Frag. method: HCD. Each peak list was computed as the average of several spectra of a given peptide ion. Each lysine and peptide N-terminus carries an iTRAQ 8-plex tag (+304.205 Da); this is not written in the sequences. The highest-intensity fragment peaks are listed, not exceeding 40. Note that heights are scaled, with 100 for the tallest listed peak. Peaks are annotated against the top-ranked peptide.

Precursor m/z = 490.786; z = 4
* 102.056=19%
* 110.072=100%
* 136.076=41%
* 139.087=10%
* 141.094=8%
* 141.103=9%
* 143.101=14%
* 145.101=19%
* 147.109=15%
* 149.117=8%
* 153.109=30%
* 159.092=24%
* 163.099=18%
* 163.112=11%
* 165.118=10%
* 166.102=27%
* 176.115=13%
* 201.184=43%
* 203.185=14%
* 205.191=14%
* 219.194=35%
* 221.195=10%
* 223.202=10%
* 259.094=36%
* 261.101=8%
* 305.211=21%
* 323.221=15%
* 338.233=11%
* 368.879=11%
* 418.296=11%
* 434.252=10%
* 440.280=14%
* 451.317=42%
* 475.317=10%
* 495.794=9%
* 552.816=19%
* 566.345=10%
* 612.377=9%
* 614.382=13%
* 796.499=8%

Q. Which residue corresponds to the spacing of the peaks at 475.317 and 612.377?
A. A residue mass of 137.059, that of histidine (H), matches the observed gap of 137.060.

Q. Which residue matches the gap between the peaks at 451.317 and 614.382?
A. A gap of 163.065 fits tyrosine (Y), residue mass 163.063.

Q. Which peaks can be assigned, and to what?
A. y1 (451.317); y2 (614.382); b1 (418.296); b2 (475.317); b3 (612.377); b5 (796.499); b7(2+) (495.794); b8(2+) (552.816); b8(3+) (368.879); immonium E (102.056); immonium H (110.072); immonium Y (136.076); whole tag (305.211)

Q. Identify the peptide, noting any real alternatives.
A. IGHLAHGNLEYK
Certainty: confident

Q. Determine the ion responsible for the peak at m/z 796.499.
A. m/z 796.499 is labelled b5, which refers to the first 5 residues (IGHLA), charge 1+.

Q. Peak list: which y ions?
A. y1 and y2.

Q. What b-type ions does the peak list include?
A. b1, b2, b3, b5, b7 and b8.

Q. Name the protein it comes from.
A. ATP synthase gamma chain (atpG, P0ABA6), residues 53 to 64.